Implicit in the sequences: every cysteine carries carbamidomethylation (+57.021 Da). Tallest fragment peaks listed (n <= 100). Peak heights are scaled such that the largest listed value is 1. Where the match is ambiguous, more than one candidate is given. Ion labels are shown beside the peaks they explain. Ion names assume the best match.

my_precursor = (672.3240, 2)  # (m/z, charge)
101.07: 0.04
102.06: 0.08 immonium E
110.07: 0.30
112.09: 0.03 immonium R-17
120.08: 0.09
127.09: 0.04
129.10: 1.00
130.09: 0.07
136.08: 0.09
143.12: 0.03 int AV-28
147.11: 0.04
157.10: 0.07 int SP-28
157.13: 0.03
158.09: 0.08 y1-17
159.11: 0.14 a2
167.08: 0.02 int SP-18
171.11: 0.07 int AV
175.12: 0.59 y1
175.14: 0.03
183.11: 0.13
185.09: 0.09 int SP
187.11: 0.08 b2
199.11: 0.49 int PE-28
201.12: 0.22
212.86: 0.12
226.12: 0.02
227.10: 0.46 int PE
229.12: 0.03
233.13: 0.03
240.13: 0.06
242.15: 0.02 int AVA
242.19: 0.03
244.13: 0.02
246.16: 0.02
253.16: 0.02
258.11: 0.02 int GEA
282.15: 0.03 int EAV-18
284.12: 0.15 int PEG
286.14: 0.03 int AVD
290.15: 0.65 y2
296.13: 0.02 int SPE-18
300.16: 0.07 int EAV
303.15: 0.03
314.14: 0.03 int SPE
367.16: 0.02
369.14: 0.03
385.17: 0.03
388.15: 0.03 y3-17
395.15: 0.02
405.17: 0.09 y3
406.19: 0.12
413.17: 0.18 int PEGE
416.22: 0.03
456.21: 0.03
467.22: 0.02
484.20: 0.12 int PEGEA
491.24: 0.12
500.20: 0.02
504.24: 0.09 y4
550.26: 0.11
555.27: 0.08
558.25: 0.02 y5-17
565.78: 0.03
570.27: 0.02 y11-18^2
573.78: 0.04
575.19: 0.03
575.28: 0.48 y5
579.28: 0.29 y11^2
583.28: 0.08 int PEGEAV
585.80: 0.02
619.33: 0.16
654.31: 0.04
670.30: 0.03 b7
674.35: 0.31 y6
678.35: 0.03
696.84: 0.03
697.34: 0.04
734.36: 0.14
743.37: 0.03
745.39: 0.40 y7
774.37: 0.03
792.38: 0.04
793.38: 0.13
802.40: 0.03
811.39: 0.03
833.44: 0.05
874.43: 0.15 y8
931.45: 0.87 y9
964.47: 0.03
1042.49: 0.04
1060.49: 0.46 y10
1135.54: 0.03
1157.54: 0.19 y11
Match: VSPEGEAVAVDDR, near certain, 99%
Formula: C55H90N16O23 | Theoretical neutral mass: 1342.6365 Da | Precursor error: -2.3 ppm | Intensity explained: 63% | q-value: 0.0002 | Observed mass: 1342.633 Da

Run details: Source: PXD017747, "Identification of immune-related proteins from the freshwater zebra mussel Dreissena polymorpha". The sample derives from Dreissena polymorpha. Protease used: trypsin. The experiment used Q Exactive HF as its mass spectrometer.